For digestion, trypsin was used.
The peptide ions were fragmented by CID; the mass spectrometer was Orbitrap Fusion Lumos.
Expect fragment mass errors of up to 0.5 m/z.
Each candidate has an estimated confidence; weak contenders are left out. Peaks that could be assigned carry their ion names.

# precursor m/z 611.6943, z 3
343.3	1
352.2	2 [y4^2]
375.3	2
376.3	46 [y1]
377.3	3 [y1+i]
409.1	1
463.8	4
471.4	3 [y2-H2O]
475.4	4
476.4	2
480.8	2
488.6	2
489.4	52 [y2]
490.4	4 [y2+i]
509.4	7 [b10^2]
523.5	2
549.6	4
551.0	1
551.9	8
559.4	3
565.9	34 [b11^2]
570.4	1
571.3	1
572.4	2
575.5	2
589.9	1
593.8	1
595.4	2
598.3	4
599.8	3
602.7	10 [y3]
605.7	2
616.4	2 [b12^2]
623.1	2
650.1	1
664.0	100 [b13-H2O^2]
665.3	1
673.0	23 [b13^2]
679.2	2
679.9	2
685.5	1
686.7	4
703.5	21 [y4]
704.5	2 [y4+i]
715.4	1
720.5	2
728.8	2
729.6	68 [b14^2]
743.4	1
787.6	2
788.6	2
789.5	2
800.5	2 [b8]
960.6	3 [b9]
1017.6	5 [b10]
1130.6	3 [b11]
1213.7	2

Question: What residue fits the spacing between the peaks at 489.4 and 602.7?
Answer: Gap 113.3: leucine or isoleucine (L/I), residue mass 113.1.

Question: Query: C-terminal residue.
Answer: K, lysine.

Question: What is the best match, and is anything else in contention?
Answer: [TMT6plex]-LTGAGGGGC[Carbamidomethyl]GITLLK[TMT6plex]
Certainty: 0.99

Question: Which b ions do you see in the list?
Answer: b8, b9, b10, b11, b12, b13 and b14.

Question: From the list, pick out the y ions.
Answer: y1, y2, y3 and y4.

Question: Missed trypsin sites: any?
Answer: None.

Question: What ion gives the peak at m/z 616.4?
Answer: m/z 616.4 is labelled b12^2, which refers to the first 12 residues (LTGAGGGGCGIT), charge 2+.